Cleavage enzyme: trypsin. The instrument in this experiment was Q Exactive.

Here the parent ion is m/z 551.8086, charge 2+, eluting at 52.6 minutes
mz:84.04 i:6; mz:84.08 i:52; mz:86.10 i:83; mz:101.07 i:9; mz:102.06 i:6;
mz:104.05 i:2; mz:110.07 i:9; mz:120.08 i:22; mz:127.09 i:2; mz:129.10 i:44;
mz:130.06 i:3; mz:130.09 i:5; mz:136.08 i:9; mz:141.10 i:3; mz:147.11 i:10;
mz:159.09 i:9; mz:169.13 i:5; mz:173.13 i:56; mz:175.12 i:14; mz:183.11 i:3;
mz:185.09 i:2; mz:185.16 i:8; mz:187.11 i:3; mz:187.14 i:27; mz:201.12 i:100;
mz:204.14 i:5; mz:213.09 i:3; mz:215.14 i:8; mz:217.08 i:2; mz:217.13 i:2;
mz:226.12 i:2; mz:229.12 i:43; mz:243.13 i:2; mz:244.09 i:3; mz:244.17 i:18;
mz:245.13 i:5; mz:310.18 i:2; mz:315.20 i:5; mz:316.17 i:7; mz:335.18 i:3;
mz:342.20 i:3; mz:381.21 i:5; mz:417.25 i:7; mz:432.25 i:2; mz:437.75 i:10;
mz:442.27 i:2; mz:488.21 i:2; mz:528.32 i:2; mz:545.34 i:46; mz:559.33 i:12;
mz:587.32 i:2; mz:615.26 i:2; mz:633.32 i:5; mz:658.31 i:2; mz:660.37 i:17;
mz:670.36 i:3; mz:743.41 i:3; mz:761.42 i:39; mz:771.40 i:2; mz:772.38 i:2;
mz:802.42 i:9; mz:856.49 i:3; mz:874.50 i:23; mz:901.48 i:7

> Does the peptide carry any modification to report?
Nope.

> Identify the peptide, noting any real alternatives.
DLLTDIREK
Conf.: firm, 99%

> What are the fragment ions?
147.11 → y1
432.25 → y3
545.34 → y4
660.37 → y5
761.42 → y6
381.21 → y6++
874.50 → y7
437.75 → y7++
229.12 → b2
342.20 → b3
129.10 → y1-H2O
130.09 → y1-NH3
528.32 → y4-NH3
743.41 → y6-H2O
856.49 → y7-H2O
201.12 → a2
187.14 → LT-CO internal
215.14 → LT internal
217.08 → TD internal
84.04 → E-H2O immonium
84.08 → K-NH3 immonium
86.10 → L/I immonium
102.06 → E immonium

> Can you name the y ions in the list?
y1, y3, y4, y5, y6 and y7.

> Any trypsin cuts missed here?
1, on the C-terminal side of R7.

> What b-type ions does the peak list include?
b2 and b3.